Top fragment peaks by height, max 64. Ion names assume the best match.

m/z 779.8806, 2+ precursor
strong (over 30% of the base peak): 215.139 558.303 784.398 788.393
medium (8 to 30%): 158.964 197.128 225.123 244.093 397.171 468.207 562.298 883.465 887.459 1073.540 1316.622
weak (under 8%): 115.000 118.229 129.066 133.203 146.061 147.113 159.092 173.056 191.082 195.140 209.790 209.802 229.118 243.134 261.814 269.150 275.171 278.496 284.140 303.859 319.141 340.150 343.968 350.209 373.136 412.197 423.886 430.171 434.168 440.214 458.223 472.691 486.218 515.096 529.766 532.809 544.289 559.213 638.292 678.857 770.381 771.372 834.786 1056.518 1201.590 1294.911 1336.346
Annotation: [(129.066, "internal GA"), (147.113, "y1"), (159.092, "Imm-W"), (173.056, "internal DG"), (197.128, "internal VP"), (215.139, "a2"), (225.123, "b2-H2O"), (229.118, "internal ID"), (243.134, "b2"), (244.093, "internal DGA"), (275.171, "y3"), (319.141, "internal W[Trp->Kynurenin]GA"), (340.150, "b3-H2O"), (397.171, "b4-H2O"), (430.171, "internal DGAW"), (458.223, "a5"), (468.207, "b5-H2O"), (486.218, "b5"), (562.298, "y5"), (770.381, "y7-H2O"), (771.372, "b7"), (788.393, "y7"), (887.459, "y8"), (1056.518, "y9-NH3"), (1073.540, "y9"), (1201.590, "y11"), (1316.622, "y12")]
Putative peptide: EIDGAWVPEPW[Trp->Kynurenin]GAK (probable)
Elemental formula: C72H103N17O22
Theoretical neutral mass: 1557.7464 Da
Precursor mass error: +0.2 ppm
Cleavages seen: 8 of 13
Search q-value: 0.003
Protein's organism: Nitrososphaera viennensis
Measured neutral mass: 1557.747 Da
Order taken from the database: E1-I2, G4-A5, P8-E9, P10-W11, G12-A13

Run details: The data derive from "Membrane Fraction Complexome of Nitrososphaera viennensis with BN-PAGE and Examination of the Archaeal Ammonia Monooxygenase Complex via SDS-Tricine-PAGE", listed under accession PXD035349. This one is from Nitrososphaera viennensis EN76. Enzyme used for proteolysis: trypsin. The data come from Q Exactive HF. Peaks come from MaxQuant's processed lists, in which most multiply charged fragments are given as 1+.